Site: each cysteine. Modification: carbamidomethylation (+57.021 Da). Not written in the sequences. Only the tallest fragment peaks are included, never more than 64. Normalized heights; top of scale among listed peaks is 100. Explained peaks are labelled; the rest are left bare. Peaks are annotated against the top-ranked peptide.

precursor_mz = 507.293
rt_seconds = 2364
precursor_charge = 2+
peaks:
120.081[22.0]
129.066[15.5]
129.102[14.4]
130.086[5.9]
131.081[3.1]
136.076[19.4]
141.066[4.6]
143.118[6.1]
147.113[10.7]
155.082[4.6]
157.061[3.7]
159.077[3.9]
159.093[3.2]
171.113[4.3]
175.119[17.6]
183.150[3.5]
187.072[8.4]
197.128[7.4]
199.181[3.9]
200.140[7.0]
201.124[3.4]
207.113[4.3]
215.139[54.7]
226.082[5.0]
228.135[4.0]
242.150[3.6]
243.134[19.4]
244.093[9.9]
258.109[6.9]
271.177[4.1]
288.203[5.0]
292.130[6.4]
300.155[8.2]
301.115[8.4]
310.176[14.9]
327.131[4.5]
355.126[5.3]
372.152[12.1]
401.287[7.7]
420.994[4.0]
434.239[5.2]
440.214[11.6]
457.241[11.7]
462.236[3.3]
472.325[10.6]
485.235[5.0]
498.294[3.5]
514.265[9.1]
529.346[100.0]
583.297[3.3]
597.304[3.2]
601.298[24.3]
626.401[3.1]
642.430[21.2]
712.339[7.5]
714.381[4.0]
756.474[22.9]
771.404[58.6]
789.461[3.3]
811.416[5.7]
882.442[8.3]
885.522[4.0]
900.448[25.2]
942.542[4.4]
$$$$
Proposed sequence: unidentified
Measured neutral mass: 1012.571 Da

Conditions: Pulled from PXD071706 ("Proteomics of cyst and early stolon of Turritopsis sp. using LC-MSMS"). Sample conditions: organism: Turritopsis sp; material: early stolon; treatment: mechanical injury. Enzymatic digestion was performed using trypsin. Instrument and fragmentation method: LTQ Orbitrap, HCD.